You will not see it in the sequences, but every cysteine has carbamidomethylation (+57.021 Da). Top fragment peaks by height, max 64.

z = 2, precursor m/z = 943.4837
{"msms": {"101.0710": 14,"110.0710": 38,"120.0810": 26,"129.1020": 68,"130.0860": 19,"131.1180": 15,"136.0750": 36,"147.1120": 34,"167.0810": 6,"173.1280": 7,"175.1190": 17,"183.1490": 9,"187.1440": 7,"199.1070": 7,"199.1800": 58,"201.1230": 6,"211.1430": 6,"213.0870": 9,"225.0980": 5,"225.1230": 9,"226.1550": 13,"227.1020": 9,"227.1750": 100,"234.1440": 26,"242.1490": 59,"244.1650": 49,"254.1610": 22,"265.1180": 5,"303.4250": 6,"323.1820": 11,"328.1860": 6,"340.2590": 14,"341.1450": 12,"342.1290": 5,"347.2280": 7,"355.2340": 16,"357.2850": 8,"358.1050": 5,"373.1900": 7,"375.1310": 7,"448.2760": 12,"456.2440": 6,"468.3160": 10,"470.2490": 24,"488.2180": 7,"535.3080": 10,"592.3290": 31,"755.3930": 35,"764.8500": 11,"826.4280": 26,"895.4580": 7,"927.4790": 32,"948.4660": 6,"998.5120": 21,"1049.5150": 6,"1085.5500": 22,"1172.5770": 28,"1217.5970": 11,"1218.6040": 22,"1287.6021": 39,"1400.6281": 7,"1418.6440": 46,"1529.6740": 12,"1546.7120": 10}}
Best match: LLLQMDSSATAYGSTISK (prob. 0.99)
Mods: none
Elemental formula: C81H136N20O29S
Intensity explained: 68%
Residues whose order the peaks leave open: none
Identified fragments: y1 (147.11), y2 (234.14), y3 (347.23), y4 (448.28), y5 (535.31), y6 (592.33), y7 (755.39), y8 (826.43), y9 (927.48), y10 (998.51), y11 (1085.55), y12 (1172.58), y13 (1287.60), y14 (1418.64), y15 (1546.71), b2 (227.18), b3 (340.26), b4 (468.32), y1-H2O (129.10), y1-NH3 (130.09), y14-H2O (1400.63), y15-NH3 (1529.67), y15-H2O++ (764.85), a2 (199.18), IS-CO internal (173.13), IS internal (201.12), LQ internal (242.15), LLQ internal (355.23), LQM internal (373.19), QMD internal (375.13), LQMD internal (488.22), Q immonium (101.07), Y immonium (136.08)

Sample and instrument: Proteins were digested with trypsin. These spectra were measured on Q Exactive HF-X.